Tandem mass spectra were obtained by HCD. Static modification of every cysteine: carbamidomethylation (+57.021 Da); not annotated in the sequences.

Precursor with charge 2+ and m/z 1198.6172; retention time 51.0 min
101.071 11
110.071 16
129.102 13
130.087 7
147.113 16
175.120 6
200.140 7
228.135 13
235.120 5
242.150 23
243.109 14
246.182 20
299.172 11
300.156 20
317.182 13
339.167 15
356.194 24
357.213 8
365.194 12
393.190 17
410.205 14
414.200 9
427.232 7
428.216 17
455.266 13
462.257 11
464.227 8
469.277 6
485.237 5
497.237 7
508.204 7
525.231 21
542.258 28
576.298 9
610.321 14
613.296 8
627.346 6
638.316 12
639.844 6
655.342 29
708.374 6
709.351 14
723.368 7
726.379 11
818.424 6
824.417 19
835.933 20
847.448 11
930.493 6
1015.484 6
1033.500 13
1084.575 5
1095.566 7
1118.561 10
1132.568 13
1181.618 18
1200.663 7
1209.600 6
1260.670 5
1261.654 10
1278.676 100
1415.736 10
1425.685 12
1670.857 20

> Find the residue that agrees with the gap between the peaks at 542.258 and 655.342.
The gap comes to 113.084. The residue that fits is leucine or isoleucine (L/I), residue mass 113.084.

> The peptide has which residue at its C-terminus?
K, lysine.

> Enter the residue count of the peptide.
Number of residues: 22.

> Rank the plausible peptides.
  ADLQNLAPGTHPPFITFNSEVK [high]

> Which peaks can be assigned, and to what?
147.113 -> y1, 246.182 -> y2, 462.257 -> y4, 576.298 -> y5, 723.368 -> y6, 824.417 -> y7, 1084.575 -> y9, 1181.618 -> y10, 1278.676 -> y11, 639.844 -> y11^2, 1415.736 -> y12, 708.374 -> y12^2, 1670.857 -> y15, 835.933 -> y15^2, 300.156 -> b3, 428.216 -> b4, 542.258 -> b5, 655.342 -> b6, 726.379 -> b7, 1118.561 -> b11, 129.102 -> y1-18, 130.087 -> y1-17, 357.213 -> y3-18, 1260.670 -> y11-18, 1261.654 -> y11-17, 410.205 -> b4-18, 525.231 -> b5-17, 638.316 -> b6-17, 709.351 -> b7-17, 627.346 -> a6, 200.140 -> internal NL-28, 228.135 -> internal NL, 235.120 -> internal HP, 242.150 -> internal LQ, 243.109 -> internal QN, 299.172 -> internal NLA, 356.194 -> internal LQN, 393.190 -> internal PGTH, 427.232 -> internal QNLA, 455.266 -> internal PPFI, 469.277 -> internal LQNL, 101.071 -> Imm-Q, 110.071 -> Imm-H